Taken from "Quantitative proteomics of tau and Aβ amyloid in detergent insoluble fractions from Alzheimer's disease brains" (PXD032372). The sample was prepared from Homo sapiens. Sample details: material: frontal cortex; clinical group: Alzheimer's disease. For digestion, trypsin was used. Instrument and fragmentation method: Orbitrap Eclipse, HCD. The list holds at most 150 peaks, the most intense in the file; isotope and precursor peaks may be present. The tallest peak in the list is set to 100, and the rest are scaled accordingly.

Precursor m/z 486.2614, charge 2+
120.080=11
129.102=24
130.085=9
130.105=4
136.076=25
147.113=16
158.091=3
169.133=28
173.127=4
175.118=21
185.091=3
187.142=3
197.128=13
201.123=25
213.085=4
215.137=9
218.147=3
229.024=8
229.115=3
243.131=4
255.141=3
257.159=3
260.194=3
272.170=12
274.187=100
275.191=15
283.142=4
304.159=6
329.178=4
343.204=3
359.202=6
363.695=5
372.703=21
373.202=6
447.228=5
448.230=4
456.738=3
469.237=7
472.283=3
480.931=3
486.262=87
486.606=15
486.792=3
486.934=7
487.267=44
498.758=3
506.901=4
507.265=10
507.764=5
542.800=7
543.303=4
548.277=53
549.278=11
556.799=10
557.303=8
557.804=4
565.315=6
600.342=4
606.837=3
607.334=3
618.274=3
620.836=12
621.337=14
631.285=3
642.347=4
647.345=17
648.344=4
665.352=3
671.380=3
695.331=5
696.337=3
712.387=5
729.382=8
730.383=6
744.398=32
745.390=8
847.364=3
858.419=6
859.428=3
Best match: LEEQLSPR
Conf.: 0.90
Monoisotopic mass: 970.5084 Da
Explained intensity: 10%
Bonds covered: 7 of 7
Source protein: Myelin transcription factor 1-like protein (MYT1L, Q9UL68)
Location: 385-392
Precursor neutral mass: 970.508 Da
Residues whose order the peaks leave open: none
Fragment ions:
158.091: y1-NH3
175.118: y1
215.137: a2
243.131: b2
255.141: y2-NH3
272.170: y2
359.202: y3
472.283: y4
600.342: y5
729.382: y6
730.383: y6 M+1
858.419: y7
859.428: y7 M+1